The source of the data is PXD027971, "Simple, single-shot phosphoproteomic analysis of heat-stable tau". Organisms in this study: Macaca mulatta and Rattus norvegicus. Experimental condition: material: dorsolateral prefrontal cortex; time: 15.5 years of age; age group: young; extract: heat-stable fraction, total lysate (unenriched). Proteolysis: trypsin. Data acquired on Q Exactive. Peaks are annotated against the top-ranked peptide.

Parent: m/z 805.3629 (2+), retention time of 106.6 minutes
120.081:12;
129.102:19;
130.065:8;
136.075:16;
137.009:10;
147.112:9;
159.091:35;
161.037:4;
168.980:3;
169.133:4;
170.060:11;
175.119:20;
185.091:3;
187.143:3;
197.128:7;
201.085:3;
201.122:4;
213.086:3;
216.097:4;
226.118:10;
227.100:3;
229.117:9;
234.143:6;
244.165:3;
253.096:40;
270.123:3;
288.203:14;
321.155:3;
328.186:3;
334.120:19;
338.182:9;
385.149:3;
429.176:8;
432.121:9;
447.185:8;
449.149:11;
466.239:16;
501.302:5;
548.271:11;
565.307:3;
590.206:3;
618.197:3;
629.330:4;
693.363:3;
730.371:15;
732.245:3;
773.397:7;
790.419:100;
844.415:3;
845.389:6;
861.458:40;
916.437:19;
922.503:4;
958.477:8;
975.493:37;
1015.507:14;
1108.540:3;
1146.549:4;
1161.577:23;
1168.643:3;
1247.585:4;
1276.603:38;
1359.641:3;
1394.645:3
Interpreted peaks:
y1 +R	175.119
y2 +Y	338.182
y3 +Q	466.239
y4 +V	565.307
y5 +Q	693.363
y6 +P	790.419
y7 +A	861.458
y8 +N	975.493
y9 +W	1161.577
y10 +D	1276.603
b2 +WM[Oxidation]	334.120
b3 +D	449.149
y2-NH3	321.155
y6-NH3	773.397
y8-NH3	958.477
y11-CH4SO	1359.641
b2-CH4SO	270.123
b3-CH4SO	385.149
b5-NH3	732.245
PQ internal	226.118
immonium Y	136.075
immonium W	159.091
Proposed sequence: WM[Oxidation]DWNAPQVQYR (prob. 99%)
Modified residues: oxidation on M2
Explained intensity: 56%